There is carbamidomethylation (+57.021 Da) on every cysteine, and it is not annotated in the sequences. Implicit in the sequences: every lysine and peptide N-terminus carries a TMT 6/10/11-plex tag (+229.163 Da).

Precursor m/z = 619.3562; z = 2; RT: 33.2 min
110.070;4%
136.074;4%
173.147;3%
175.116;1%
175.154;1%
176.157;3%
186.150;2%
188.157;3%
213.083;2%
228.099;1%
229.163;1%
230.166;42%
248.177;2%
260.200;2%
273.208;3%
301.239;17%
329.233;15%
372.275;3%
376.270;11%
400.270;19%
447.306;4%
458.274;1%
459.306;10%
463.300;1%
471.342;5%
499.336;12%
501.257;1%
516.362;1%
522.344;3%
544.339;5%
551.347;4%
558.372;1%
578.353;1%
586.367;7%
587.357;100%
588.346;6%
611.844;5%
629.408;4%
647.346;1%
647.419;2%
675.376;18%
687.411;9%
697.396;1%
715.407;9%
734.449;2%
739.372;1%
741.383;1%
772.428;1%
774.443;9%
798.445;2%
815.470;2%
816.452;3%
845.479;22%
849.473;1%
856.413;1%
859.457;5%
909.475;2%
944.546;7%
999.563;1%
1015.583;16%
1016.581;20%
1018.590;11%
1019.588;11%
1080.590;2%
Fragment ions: 376.270 is y(1) +K; 739.372 is y(4) +SEM[+15.9949]; 909.475 is y(6) +AV; 329.233 is b(1) +V; 400.270 is b(2) +A; 499.336 is b(3) +V; 586.367 is b(4) +S; 715.407 is b(5) +E; 459.306 is y(2)-CH4SO; 588.346 is y(3)-CH4SO; 675.376 is y(4)-CH4SO; 774.443 is y(5)-CH4SO; 845.479 is y(6)-CH4SO; 697.396 is b(5)-H2O; 798.445 is b(6)-CH4SO; 301.239 is a(1); 372.275 is a(2); 471.342 is a(3); 558.372 is a(4); 687.411 is a(5); 587.357 is parent-CH4SO^2+; 230.166 is cleaved tag
Possible sequences:
1. VAVSEM[+15.9949]K (confidence 98%)
Elemental formula: C48[13C]8H98N10[15N]2O16S | Precursor error: -14.1 ppm | Matched intensity: 68% | Backbone bonds with an ion: 6 of 6 | Protein: Cytoplasmic aconitate hydratase (Aco1, P28271) | Position in protein: 380-386 | Order not fixed by the main ion series: none

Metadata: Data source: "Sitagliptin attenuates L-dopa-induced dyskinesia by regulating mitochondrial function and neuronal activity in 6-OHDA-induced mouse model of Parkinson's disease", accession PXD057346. The biological material was derived from Mus musculus. The sample: run type: fraction series; material: striatum; mixed conditions: vehicle + L-dopa and sitagliptin + L-dopa; fraction: fraction 01. Cleaved with trypsin. Spectra were acquired by HCD fragmentation; the instrument was Orbitrap Exploris 240.